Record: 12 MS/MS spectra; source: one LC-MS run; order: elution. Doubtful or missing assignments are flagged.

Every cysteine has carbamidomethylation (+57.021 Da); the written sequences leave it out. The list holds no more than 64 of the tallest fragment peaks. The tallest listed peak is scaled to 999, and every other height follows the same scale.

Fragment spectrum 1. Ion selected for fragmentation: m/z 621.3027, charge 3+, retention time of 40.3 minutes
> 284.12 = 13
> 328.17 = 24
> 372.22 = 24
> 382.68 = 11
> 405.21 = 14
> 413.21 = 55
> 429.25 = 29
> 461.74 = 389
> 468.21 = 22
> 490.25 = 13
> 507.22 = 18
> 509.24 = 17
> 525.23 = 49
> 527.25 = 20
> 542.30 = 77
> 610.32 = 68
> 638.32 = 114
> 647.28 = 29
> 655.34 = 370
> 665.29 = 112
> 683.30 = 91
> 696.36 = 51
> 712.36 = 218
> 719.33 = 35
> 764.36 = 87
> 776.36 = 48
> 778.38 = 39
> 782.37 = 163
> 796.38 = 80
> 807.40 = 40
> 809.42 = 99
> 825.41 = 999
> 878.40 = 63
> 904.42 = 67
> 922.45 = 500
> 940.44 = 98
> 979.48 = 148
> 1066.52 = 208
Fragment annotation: 372.22 y4, 429.25 y5, 542.30 y6, 655.34 y7, 328.17 y7^2+, 712.36 y8, 825.41 y9, 413.21 y9^2+, 461.74 y10^2+, 979.48 y11, 490.25 y11^2+, 1066.52 y12, 683.30 b8, 796.38 b9, 940.44 b11, 665.29 b8-H2O, 778.38 b9-H2O, 284.12 internal GP[Oxidation]P[Oxidation], 468.21 internal P[Oxidation]P[Oxidation]GPS, 509.24 internal P[Oxidation]P[Oxidation]GPAG
Peptide: TGP[Oxidation]P[Oxidation]GPSGISGPP[Oxidation]GP[Oxidation]P[Oxidation]GPAGK
Reliability: 0.35
Other contenders: TGPP[Oxidation]GP[Oxidation]SGISGPP[Oxidation]GP[Oxidation]P[Oxidation]GPAGK (0.35)
The fragments leave the site open.

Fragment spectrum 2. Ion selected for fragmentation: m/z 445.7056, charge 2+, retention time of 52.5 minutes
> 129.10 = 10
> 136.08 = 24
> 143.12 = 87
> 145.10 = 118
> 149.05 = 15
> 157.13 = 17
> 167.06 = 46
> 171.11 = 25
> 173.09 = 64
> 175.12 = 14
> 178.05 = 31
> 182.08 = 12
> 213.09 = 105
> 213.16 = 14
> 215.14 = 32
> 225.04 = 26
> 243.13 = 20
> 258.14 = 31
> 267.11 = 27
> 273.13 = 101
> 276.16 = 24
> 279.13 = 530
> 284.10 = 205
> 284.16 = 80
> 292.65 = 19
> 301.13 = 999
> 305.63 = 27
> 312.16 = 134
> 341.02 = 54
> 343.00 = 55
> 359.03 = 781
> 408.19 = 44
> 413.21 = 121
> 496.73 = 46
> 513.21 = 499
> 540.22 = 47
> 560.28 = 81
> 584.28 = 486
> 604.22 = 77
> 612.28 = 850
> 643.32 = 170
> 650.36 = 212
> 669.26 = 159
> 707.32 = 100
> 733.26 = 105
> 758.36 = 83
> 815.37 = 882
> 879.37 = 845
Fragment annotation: 182.08 y1, 279.13 y2, 301.13 b2, 513.21 b4, 612.28 b5, 273.13 a2, 584.28 a5, 312.16 internal PDV, 136.08 immonium Y
Peptide: YHPDVPY
Reliability: 0.90
Other contenders: none found

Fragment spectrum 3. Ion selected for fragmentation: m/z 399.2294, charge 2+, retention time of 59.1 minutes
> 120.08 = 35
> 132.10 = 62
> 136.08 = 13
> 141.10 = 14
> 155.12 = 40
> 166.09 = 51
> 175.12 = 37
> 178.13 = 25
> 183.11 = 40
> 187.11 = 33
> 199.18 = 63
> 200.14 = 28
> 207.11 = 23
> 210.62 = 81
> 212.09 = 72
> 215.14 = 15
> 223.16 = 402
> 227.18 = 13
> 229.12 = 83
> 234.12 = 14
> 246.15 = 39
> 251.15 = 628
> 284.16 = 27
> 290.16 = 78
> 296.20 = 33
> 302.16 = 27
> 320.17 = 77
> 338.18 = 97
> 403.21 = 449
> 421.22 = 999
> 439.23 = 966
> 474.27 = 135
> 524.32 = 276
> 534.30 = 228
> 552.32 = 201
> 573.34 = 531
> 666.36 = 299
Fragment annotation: 132.10 y1, 246.15 y2, 251.15 b2, 338.18 b3, 439.23 b4, 552.32 b5, 666.36 b6, 229.12 y2-NH3, 320.17 b3-H2O, 421.22 b4-H2O, 534.30 b5-H2O, 223.16 a2, 524.32 a5, 215.14 internal TL
Peptide: HISTLNI
Reliability: 0.98
Other contenders: none found

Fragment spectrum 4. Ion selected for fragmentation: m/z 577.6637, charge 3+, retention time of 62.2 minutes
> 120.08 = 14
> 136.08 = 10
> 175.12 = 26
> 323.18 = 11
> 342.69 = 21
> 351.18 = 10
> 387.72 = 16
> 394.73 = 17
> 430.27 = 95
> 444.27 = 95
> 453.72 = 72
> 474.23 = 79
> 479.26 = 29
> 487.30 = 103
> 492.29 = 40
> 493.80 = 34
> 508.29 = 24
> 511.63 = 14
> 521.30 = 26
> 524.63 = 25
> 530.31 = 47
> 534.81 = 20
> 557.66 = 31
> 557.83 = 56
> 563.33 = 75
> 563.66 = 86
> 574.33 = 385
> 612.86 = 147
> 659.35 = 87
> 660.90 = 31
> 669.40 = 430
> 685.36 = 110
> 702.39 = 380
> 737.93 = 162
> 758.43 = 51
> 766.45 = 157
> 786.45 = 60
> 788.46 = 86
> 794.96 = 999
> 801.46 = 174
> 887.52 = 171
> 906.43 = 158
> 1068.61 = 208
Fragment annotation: 175.12 y1, 487.30 y5, 574.33 y6, 702.39 y7, 801.46 y8, 1068.61 y11, 534.81 y11^2+, 612.86 y12^2+, 669.40 y13^2+, 737.93 y14^2+, 492.29 y14^3+, 766.45 y15^2+, 794.96 y16^2+, 530.31 y16^3+, 685.36 y7-NH3, 342.69 y7-H2O^2+, 660.90 y13-NH3^2+, 786.45 y16-NH3^2+, 323.18 b6-H2O^2+
Peptide: [Carbamyl]-VGGHLRPGIVQSGGVVR
Reliability: 0.80
Other contenders: none found

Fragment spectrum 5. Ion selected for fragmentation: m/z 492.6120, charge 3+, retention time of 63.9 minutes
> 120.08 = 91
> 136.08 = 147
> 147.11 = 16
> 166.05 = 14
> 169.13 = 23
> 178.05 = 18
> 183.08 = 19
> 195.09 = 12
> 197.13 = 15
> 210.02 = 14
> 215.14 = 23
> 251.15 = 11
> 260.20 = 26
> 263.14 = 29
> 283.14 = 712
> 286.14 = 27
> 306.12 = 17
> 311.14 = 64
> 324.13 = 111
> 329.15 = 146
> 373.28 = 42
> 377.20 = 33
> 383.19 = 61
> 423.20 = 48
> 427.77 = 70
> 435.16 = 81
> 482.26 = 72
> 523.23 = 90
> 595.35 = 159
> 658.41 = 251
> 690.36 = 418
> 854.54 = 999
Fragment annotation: 147.11 y1, 260.20 y2, 373.28 y3, 658.41 y6, 854.54 y8, 427.77 y8^2+, 329.15 b3, 523.23 b5, 183.08 b2-NH3, 311.14 b3-H2O, 169.13 internal VP-CO, 195.09 internal GH, 197.13 internal VP, 286.14 internal VAD, 306.12 internal EGH-H2O, 324.13 internal EGH, 383.19 internal PVAD, 423.20 internal EGHV, 482.26 internal PVADV, 595.35 internal PVADVL
Peptide: AQEGHVPVADVLIK
Reliability: 0.99
Other contenders: none found

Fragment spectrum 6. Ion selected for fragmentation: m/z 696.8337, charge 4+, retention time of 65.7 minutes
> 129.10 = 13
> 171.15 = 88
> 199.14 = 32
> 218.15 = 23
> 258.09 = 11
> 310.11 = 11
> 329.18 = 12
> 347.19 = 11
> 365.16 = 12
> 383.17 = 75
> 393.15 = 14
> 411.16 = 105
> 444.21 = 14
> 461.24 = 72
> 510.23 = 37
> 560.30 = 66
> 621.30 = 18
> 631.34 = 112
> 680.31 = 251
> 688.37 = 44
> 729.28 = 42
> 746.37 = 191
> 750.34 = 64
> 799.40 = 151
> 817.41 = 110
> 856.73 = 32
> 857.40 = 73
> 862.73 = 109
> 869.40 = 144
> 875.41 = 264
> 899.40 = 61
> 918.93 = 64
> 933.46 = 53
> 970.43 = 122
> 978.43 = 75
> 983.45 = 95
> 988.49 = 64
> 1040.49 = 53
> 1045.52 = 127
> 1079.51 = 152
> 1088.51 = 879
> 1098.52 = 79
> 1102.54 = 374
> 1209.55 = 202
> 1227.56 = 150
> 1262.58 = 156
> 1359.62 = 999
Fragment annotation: 218.15 y2, 347.19 y3, 461.24 y4, 560.30 y5, 631.34 y6, 746.37 y7, 875.41 y8, 988.49 y9, 1045.52 y10, 1102.54 y11, 1262.58 y12, 1359.62 y13, 680.31 y13^2+, 918.93 y17^2+, 983.45 y18^2+, 1088.51 y20^2+, 862.73 y24^3+, 199.14 b2, 129.10 y1-H2O, 329.18 y3-H2O, 444.21 y4-NH3, 857.40 y8-H2O, 1079.51 y20-H2O^2+, 171.15 a2, 258.09 internal PC, 310.11 internal DGH, 411.16 internal TDGH, 688.37 internal PLEGYK
Peptide: VVTDGHPLEGYKEPCGGLEDAVNEAK
Reliability: 0.99
Other contenders: none found

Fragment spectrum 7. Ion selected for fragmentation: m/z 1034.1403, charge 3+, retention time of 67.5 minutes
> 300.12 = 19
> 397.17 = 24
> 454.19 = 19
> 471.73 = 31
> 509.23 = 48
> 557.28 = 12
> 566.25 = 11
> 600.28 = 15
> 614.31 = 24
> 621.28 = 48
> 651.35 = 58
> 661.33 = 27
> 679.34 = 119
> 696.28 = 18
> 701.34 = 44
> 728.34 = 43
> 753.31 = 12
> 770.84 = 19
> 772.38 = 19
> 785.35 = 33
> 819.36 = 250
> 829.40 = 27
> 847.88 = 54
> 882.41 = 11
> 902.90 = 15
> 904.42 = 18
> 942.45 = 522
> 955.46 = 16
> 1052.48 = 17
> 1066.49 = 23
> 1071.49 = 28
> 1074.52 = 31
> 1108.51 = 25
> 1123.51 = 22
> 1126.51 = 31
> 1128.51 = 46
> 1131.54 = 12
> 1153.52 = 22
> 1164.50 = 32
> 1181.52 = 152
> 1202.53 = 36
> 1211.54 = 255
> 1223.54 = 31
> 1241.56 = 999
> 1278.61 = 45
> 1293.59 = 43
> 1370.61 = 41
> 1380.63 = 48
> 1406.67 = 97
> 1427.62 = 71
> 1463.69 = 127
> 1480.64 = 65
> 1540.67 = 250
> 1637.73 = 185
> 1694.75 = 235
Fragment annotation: 557.28 y5, 614.31 y6, 701.34 y7, 772.38 y8, 829.40 y9, 942.45 y10, 471.73 y10^2+, 1071.49 y11, 1128.51 y12, 1241.56 y13, 621.28 y13^2+, 1370.61 y14, 1427.62 y15, 1540.67 y16, 770.84 y16^2+, 1637.73 y17, 819.36 y17^2+, 1694.75 y18, 847.88 y18^2+, 1126.51 y23^2+, 1211.54 y25^2+, 1380.63 y29^2+, 679.34 b8, 1074.52 b12, 1131.54 b13, 1278.61 b14, 1406.67 b15, 1463.69 b16, 1223.54 y13-H2O, 902.90 y19-H2O^2+, 1202.53 y25-H2O^2+, 661.33 b8-H2O, 651.35 a8, 300.12 internal P[Oxidation]GE, 397.17 internal PP[Oxidation]GE, 509.23 internal P[Oxidation]GPP[Oxidation]GA, 600.28 internal P[Oxidation]GPQGF
Peptide: GLP[Oxidation]GPP[Oxidation]GAP[Oxidation]GPQGFQGPP[Oxidation]GEP[Oxidation]GEP[Oxidation]GASGPMGPR
Reliability: 0.70
Other contenders: none found

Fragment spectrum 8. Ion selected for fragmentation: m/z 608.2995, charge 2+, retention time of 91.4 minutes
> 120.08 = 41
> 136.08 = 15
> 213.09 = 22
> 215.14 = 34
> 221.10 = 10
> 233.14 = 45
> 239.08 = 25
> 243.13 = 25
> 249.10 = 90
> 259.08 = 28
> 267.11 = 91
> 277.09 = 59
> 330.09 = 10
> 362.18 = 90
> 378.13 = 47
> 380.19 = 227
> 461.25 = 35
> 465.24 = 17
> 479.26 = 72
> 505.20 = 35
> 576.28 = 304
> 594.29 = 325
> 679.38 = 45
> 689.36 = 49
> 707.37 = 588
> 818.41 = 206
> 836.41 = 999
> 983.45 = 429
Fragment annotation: 267.11 b2, 380.19 b3, 479.26 b4, 594.29 b5, 707.37 b6, 836.41 b7, 983.45 b8, 215.14 y2-H2O, 249.10 b2-H2O, 362.18 b3-H2O, 461.25 b4-H2O, 576.28 b5-H2O, 689.36 b6-H2O, 818.41 b7-H2O, 679.38 a6, 243.13 internal LE, 259.08 internal EM[Oxidation]-H2O, 277.09 internal EM[Oxidation], 505.20 internal DLEM[Oxidation]
Peptide: EHIVDLEM[Oxidation]LT
Reliability: 0.99
Other contenders: none found

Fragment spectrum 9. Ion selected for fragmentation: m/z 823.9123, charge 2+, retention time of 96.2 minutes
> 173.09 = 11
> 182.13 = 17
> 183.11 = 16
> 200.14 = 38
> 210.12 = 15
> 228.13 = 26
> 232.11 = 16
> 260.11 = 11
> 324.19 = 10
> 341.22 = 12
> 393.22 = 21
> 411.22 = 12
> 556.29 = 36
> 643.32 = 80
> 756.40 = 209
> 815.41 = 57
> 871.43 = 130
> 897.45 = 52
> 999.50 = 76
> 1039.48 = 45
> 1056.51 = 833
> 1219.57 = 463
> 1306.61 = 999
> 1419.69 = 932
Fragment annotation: 556.29 y4, 643.32 y5, 756.40 y6, 871.43 y7, 999.50 y8, 1056.51 y9, 1219.57 y10, 1306.61 y11, 1419.69 y12, 228.13 b2, 341.22 b3, 1039.48 y9-NH3, 210.12 b2-H2O, 324.19 b3-NH3, 411.22 b4-NH3, 200.14 a2, 815.41 precursor-NH3^2+
Peptide: QVLSYGQN[Deamidated]LSFSFR
Reliability: 0.99
Other contenders: none found

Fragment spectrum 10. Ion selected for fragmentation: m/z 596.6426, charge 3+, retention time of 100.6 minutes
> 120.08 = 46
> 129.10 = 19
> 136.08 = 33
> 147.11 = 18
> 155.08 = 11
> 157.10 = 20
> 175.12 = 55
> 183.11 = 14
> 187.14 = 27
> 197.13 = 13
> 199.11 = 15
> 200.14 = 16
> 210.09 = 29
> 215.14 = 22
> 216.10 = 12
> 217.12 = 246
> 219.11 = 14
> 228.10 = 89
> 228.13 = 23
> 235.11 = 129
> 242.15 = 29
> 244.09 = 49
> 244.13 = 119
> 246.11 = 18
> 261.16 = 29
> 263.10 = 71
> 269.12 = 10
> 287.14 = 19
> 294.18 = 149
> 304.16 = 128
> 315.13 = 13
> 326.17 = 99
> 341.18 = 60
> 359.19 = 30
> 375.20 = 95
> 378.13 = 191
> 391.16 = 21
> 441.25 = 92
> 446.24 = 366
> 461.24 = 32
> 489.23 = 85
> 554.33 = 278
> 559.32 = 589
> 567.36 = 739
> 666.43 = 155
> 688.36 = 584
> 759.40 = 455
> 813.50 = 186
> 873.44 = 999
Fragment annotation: 175.12 y1, 304.16 y2, 375.20 y3, 446.24 y4, 559.32 y5, 688.36 y6, 759.40 y7, 873.44 y8, 246.11 b2, 359.19 b3, 287.14 y2-NH3, 228.10 b2-H2O, 341.18 b3-H2O, 187.14 internal TL-CO, 197.13 internal TL-H2O, 200.14 internal QV-CO, 215.14 internal TL, 228.13 internal QV, 242.15 internal LQ, 315.13 internal NAE
Peptide: [Carbamyl]-TTLQVDTLNAELAAER
Reliability: 0.85
Other contenders: none found

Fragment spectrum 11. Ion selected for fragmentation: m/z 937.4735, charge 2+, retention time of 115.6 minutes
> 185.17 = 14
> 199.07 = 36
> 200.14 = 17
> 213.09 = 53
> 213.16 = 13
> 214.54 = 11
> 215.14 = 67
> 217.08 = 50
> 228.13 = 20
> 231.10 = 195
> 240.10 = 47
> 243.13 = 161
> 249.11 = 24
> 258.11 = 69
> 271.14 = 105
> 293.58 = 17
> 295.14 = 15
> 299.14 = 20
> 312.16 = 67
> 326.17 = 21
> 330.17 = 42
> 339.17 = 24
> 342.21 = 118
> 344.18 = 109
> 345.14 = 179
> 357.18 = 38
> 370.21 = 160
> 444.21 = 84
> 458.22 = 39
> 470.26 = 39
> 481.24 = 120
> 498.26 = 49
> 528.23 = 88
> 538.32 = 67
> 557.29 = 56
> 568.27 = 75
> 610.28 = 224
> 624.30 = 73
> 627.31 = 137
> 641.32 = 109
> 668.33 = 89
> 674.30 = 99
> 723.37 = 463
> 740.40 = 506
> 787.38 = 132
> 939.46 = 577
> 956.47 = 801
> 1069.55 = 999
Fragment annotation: 249.11 y2, 271.14 b3, 370.21 b4, 498.26 b5, 627.31 b6, 740.40 b7, 956.47 b9, 1069.55 b10, 231.10 y2-H2O, 344.18 y3-H2O, 787.38 y7-H2O, 481.24 b5-NH3, 610.28 b6-NH3, 723.37 b7-NH3, 939.46 b9-NH3, 342.21 a4, 185.17 internal VL-CO, 199.07 internal SE-H2O, 200.14 internal VQ-CO, 213.16 internal VL, 215.14 internal EL-CO, 217.08 internal SE, 228.13 internal VQ, 240.10 internal QE-H2O, 243.13 internal EL, 258.11 internal QE, 312.16 internal ELS-H2O, 330.17 internal ELS, 339.17 internal VQE-H2O, 345.14 internal SEQ, 357.18 internal VQE, 444.21 internal SEQV, 458.22 internal QELS, 470.26 internal VQEL
Peptide: VGNVQELSELSEQVLET
Reliability: 0.99
Other contenders: none found

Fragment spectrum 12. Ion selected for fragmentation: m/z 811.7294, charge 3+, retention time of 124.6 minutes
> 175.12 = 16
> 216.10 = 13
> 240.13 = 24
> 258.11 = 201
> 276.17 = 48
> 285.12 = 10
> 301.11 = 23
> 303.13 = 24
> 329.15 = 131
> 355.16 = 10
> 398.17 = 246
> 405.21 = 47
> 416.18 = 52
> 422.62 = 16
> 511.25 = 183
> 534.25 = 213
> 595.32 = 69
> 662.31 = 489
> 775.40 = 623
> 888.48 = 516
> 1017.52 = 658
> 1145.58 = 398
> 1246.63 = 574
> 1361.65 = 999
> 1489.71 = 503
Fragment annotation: 175.12 y1, 276.17 y2, 405.21 y3, 534.25 y4, 662.31 y5, 775.40 y6, 888.48 y7, 1017.52 y8, 1145.58 y9, 1246.63 y10, 1361.65 y11, 1489.71 y12, 258.11 b2, 329.15 b3, 416.18 b4, 398.17 b4-H2O, 511.25 b5-H2O, 216.10 internal SQ, 285.12 internal SSQ-H2O, 303.13 internal SSQ
Peptide: [Carbamyl]-DVASLSSQLQDTQELLQEETR
Reliability: 0.65
Other contenders: none found

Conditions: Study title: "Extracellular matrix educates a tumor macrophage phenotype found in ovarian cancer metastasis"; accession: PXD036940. Source organism: Homo sapiens. Sample details: clinical group: ovarian cancer metastasis; extract: ECM enrichment, urea solubilization, trypsin digest. Digestion protease: trypsin. Tandem mass spectra were obtained on Q Exactive.